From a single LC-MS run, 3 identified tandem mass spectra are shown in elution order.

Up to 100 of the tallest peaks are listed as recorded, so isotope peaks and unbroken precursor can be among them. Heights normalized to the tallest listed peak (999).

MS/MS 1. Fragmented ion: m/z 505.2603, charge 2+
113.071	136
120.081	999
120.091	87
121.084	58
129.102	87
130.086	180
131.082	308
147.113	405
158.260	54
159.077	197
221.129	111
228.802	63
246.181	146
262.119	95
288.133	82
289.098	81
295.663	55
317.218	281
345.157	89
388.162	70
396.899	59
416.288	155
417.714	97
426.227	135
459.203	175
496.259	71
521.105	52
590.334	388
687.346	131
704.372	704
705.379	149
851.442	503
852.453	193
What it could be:
  GTFNC[+71.0371]VAVK | 90%
Precursor mass error: -0.2 ppm
Bonds covered: 7 of 8
Assignments:
ion	m/z
y(1)	147.11
y(2)	246.18
y(3)	317.22
y(4)	416.29
y(5)	590.33
y(6)	704.37
y(7)	851.44
y(7)²⁺	426.23
b(2)	159.08
y(1)-H2O	129.10
y(1)-NH3	130.09
y(6)-NH3	687.35
y(7)-NH3²⁺	417.71
b(3)-H2O	288.13
a(2)	131.08
prec-H2O²⁺	496.26
int FN	262.12
int NC[+71.0371]	289.10
int C[+71.0371]VA	345.16
int NC[+71.0371]V	388.16
int NC[+71.0371]VA	459.20
Imm-F	120.08
Imm-F+i	121.08
y(6)+i	705.38
y(7)+i	852.45

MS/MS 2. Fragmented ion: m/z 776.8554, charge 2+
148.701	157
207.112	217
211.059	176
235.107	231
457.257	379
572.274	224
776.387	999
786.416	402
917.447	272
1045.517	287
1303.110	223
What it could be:
  AYTGDQMTLDGPQR | 90%
Precursor mass error: -1.6 ppm
Bonds covered: 6 of 13
Assignments:
ion	m/z
y(4)	457.26
y(5)	572.27
y(7)	786.42
y(8)	917.45
y(9)	1045.52
b(2)	235.11
a(2)	207.11

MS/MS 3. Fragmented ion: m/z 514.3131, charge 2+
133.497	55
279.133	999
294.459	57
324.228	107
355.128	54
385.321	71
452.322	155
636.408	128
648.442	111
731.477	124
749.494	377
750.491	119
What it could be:
  KPIIPVTPY | 85%
Precursor mass error: +0.3 ppm
Bonds covered: 3 of 8
Assignments:
ion	m/z
y(2)	279.13
b(4)	452.32
b(6)	648.44
b(7)	749.49
b(7)-H2O	731.48
int PII	324.23
b(7)+i	750.49

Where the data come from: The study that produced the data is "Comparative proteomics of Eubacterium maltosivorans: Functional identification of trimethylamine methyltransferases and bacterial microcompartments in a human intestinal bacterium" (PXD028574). The biological source of the sample is Eubacterium maltosivorans. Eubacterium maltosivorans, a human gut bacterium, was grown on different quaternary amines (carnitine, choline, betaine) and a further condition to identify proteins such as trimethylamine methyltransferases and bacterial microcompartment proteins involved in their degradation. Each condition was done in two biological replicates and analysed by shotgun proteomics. Experimental condition: material: cells; medium: basal medium with 2.5 g/L peptone and 2.5 g/L yeast extract; treatment: choline; dose: 20 mM; time: late exponential phase. Digestion protease: trypsin. Setup: Orbitrap Exploris 480, HCD.